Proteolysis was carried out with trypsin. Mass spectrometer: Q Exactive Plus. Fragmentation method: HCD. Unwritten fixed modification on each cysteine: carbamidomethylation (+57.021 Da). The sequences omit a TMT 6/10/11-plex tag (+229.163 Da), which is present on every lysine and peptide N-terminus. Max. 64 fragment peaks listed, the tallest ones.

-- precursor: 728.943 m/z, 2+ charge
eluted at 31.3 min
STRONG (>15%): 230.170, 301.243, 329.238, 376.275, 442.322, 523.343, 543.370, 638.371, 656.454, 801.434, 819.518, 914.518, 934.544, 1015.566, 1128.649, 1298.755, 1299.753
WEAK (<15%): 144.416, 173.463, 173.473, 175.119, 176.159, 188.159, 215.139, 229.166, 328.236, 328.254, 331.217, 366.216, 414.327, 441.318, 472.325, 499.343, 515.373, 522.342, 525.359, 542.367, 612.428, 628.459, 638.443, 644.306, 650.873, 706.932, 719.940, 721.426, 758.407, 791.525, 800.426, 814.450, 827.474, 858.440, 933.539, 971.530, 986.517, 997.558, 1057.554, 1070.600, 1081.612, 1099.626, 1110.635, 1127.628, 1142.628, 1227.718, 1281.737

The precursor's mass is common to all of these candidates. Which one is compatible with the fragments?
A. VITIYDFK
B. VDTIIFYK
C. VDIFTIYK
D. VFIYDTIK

Chosen: A (VITIYDFK). Matches among the b and y ions: 14 for A, 4 for B, 4 for C and 4 for D.

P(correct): 99%
Explained peaks: 523.343 (y2), 230.170 (whole tag), 329.238 (b1), 934.544 (b6), 801.434 (y4), 442.322 (b2), 543.370 (b3), 1128.649 (y7), 1015.566 (y6), 301.243 (a1), 656.454 (b4), 638.371 (y3), 376.275 (y1), 914.518 (y5), 819.518 (b5), 638.443 (b4-H2O), 719.940 (precursor-H2O++), 414.327 (a2), 525.359 (b3-H2O), 628.459 (a4), 1081.612 (b7), 515.373 (a3), 997.558 (y6-H2O), 215.139 (int. IT), 791.525 (a5), 1110.635 (y7-H2O)